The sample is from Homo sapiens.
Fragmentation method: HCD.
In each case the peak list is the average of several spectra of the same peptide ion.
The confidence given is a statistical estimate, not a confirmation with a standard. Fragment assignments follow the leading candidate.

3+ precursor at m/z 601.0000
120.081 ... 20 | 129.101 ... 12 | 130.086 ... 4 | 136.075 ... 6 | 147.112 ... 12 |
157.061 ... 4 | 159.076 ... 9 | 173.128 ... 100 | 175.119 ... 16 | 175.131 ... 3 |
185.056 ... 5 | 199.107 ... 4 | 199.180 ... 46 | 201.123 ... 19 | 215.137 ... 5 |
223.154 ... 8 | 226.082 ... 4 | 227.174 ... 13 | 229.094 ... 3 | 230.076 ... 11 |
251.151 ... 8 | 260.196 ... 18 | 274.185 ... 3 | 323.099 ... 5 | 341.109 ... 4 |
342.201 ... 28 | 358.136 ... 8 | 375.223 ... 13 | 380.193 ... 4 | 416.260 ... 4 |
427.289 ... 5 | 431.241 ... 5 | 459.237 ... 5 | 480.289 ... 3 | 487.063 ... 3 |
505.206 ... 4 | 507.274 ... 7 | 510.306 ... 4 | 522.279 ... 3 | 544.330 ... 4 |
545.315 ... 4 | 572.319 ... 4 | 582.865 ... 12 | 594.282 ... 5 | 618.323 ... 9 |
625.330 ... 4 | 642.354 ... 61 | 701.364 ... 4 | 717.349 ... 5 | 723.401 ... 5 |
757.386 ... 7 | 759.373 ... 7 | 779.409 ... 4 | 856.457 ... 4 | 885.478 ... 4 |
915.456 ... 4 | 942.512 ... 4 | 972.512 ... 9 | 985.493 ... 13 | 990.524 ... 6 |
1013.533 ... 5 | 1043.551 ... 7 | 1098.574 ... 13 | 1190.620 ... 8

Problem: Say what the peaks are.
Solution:
- 642.35: y_5
- 199.18: a_2
- 342.20: LEV internal
- 175.12: y_1
- 227.17: b_2
- 1098.57: y_9
- 985.49: y_8
- 618.32: y_10++
- 757.39: y_6
- 723.40: y_12++
- 856.46: y_7
- 380.19: HLE internal
- 416.26: y_3
- 625.33: y_5-NH3
- 779.41: y_13-NH3++

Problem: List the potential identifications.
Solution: LLEPLHLEVDPEIQR - 0.99

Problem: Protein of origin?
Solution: Keratin, type II cytoskeletal 1b (KRT77, Q7Z794), residues 145 to 159.

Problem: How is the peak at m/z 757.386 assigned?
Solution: Peak at m/z 757.386, assigned y_6: the last 6 residues (DPEIQR), charge 1+.

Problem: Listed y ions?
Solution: y1, y3, y5, y6, y7, y8, y9, y10 and y12.

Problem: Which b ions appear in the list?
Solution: b2.